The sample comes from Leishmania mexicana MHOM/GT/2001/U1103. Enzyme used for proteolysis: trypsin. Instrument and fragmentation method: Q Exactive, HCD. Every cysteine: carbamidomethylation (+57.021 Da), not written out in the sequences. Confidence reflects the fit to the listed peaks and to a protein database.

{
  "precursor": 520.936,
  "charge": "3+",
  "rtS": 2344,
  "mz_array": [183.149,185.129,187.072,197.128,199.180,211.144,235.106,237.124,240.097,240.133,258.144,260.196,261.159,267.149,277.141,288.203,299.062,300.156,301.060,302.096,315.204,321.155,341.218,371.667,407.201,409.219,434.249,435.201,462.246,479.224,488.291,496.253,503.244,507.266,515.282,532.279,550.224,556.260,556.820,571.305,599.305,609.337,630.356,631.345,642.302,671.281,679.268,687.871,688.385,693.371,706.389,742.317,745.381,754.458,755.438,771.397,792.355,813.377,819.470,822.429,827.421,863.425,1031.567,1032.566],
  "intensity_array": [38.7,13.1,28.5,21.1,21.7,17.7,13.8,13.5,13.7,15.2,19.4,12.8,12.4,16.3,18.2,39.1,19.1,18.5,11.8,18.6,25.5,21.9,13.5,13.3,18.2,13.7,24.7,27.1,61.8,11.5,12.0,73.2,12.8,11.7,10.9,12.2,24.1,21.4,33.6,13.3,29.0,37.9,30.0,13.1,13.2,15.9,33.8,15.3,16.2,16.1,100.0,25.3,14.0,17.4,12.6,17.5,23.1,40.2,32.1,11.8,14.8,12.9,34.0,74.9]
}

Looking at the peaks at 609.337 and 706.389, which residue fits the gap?
The peaks are 97.052 apart, matching proline (P) with residue mass 97.053.

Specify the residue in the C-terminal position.
Arginine (R).

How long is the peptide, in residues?
13 residues in total.

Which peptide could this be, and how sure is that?
ADDFHRIPLSAYR
Match confidence: very high
Next best: none

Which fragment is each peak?
  187.072 b2
  302.096 b3
  321.155 y2-NH3
  371.667 b6 2+
  409.219 y3
  479.224 y4-NH3
  488.291 y8 2+
  496.253 y4
  532.279 internal PLSAY
  556.260 internal DFHR
  556.820 y9 2+
  609.337 y5
  630.356 y10 2+
  687.871 y11 2+
  688.385 y6-H2O
  706.389 y6
  745.381 y12 2+
  819.470 y7

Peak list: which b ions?
b2, b3 and b6.